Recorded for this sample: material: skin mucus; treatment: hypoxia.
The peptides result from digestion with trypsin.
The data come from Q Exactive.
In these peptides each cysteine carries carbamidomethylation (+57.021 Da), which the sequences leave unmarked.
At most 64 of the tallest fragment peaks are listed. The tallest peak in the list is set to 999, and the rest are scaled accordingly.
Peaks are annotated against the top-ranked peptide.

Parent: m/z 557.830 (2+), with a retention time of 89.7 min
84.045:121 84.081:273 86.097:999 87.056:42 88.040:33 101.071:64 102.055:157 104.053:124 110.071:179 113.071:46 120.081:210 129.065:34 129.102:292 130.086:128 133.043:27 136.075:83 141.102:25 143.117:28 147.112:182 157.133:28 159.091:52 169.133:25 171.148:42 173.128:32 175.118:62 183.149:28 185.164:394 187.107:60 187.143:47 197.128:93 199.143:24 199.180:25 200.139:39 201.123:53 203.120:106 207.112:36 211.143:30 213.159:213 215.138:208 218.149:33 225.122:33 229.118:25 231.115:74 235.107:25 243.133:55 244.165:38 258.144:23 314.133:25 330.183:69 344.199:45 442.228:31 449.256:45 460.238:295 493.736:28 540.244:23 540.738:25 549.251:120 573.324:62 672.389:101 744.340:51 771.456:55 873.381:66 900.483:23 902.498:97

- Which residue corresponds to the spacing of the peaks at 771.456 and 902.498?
  The match is methionine (M): gap 131.042, residue mass 131.040.

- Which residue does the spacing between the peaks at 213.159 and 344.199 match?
  Difference 131.040, in line with methionine (M) (residue mass 131.040).

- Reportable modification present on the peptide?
  The answer is no.

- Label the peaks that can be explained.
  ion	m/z
y1 +K	147.112
y4 +PSE	460.238
y5 +L	573.324
y6 +V	672.389
y7 +V	771.456
y8 +M	902.498
b2 +LV	213.159
b3 +M	344.199
y1-H2O	129.102
y1-NH3	130.086
y2-H2O	258.144
y4-H2O	442.228
a2	185.164
internal-VV-CO	171.148
internal-LP-CO	183.149
internal-VV	199.143
internal-VM-CO	203.120
internal-LP	211.143
internal-VM	231.115
internal-PSE	314.133
internal-VMV	330.183
imm. E-H2O	84.045
imm. K-NH3	84.081
imm. L/I	86.097
imm. E	102.055
imm. M	104.053

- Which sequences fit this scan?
  LVMVVLPSEK
ID confidence: 99%
Also possible: none close

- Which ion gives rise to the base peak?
  The peak at m/z 86.097 is assigned to imm. L/I, which represents the immonium ion of leucine or isoleucine.